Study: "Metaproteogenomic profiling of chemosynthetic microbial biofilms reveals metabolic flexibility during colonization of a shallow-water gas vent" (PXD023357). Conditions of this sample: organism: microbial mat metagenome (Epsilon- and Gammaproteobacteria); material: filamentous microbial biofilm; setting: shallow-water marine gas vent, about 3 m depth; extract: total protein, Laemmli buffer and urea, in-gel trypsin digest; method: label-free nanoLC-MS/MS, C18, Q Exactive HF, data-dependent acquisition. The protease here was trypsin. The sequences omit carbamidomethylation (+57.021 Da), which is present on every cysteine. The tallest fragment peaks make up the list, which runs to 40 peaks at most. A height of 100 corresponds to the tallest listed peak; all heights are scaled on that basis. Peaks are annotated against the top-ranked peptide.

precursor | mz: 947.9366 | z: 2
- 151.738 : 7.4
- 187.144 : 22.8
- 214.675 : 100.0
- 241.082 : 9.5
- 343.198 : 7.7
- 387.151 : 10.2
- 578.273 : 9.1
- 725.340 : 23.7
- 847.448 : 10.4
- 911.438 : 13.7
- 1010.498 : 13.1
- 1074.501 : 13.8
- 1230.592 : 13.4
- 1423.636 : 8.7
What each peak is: a2 = 187.14 | b3 = 343.20 | int. QEE = 387.15 | y6 = 578.27 | y7 = 725.34 | y9-CH4SO = 847.45 | y9 = 911.44 | y10 = 1074.50 | y12-CH4SO = 1230.59 | y13 = 1423.64
Hits: {"TLQEEGYYSVFGM(ox)AGAR": "90%"}
Elemental formula: C83H123N21O28S
Error: +1.0 ppm
Intensity explained: 51%
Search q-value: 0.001
Order not fixed by the main ion series: T1-Q3, E5-Y7, S9-V10, G12-R17